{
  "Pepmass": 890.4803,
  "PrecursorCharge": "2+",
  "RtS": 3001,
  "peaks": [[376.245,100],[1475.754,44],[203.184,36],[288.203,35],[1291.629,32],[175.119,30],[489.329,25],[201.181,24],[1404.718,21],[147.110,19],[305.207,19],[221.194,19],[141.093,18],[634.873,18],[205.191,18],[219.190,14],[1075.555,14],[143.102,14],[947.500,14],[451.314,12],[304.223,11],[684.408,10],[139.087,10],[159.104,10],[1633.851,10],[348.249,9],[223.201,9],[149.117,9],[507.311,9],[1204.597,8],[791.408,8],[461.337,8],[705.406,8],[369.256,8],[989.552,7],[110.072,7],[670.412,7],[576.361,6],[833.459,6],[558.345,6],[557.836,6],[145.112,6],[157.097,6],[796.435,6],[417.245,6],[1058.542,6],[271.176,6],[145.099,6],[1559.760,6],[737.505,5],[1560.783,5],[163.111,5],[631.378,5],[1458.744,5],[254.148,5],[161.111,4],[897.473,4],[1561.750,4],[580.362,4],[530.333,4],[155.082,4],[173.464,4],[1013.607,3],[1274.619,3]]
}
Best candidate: [iTRAQ8plex]-AISEQGVC[Carbamidomethyl]TLEIR
Confidence in the match: confident, 99%
Calculated monoisotopic mass: 1778.9503 Da | Share of listed intensity explained: 52% | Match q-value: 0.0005 | Residues whose order the peaks leave open: G6-V7
Fragment ions: 157.097 -> internal GV, 175.119 -> y1, 271.176 -> y2-NH3, 288.203 -> y2, 348.249 -> a1, 376.245 -> b1, 417.245 -> y3, 461.337 -> a2, 489.329 -> b2, 530.333 -> y4, 558.345 -> b3-H2O, 576.361 -> b3, 631.378 -> y5, 705.406 -> b4, 791.408 -> y6, 833.459 -> b5, 947.500 -> y8, 989.552 -> b7, 1058.542 -> y9-NH3, 1075.555 -> y9, 1204.597 -> y10, 1274.619 -> y11-NH3, 1291.629 -> y11, 1404.718 -> y12, 1475.754 -> b11-NH3

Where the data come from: Origin (species): Sus scrofa domesticus. Recorded for this sample: run type: fraction series; strain: Duroc x Landrace x Large White crossbred; material: longissimus dorsi skeletal muscle; multiplexed diets: control (1.31% lysine), lysine deficiency (0.83% lysine), lysine rescue, pooled reference; fraction: 14. Proteolysis was carried out with trypsin. The instrument was Orbitrap Fusion, and the fragmentation method was HCD.